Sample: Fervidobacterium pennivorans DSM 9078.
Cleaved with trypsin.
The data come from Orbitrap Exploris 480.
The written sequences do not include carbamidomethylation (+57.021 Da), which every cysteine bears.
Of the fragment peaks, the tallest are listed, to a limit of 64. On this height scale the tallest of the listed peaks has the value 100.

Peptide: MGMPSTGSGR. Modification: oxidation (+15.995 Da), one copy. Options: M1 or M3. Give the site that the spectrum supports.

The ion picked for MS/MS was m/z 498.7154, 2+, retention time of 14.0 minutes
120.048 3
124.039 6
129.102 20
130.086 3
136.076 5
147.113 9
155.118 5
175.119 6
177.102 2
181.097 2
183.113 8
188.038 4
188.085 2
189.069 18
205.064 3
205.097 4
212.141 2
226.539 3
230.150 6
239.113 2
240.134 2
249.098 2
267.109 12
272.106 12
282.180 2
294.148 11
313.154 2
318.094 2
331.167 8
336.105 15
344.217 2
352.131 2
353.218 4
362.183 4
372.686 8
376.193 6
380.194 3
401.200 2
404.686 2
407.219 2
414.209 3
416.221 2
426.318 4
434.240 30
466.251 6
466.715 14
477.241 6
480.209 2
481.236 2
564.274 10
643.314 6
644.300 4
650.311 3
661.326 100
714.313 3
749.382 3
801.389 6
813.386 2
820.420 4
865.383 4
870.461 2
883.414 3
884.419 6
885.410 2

M3 bears the modification, and the peptide is MGM[Oxidation]PSTGSGR. b2 at 189.069, y8^2 at 404.686 and y9 at 865.383 can be matched with the modification on M3, but not with it on M1.

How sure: firm, 99%
Peak assignments:
- y1, 175.119
- y4, 376.193
- y5, 477.241
- y6, 564.274
- y7, 661.326
- y7^2, 331.167
- y8^2, 404.686
- y9, 865.383
- b2, 189.069
- b3, 336.105
- y7-H2O, 643.314
- y7-NH3, 644.300
- y8-CH4SO^2, 372.686
- y9-CH4SO, 801.389
- b3-CH4SO, 272.106
- b3-H2O, 318.094
- precursor-CH4SO^2, 466.715
- GM[Oxidation] internal, 205.064